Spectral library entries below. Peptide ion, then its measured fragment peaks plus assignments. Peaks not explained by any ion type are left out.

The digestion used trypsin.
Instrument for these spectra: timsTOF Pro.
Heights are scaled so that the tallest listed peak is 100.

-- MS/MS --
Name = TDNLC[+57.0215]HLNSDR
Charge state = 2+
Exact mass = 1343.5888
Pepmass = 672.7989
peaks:
377.18:10 = y3+;
491.22:25 = y4+;
525.22:11 = int NLC[+57.0215]H;
587.29:10 = y5-NH3+;
604.30:91 = y5+;
622.28:11 = y10++;
663.80:14 = precursor-H2O++;
664.29:15 = precursor-NH3++;
723.29:11 = b6-H2O+;
741.36:100 = y6+;
901.40:100 = y7+;
1014.48:31 = y8+;
1128.51:13 = y9+
How sure: confident, 99%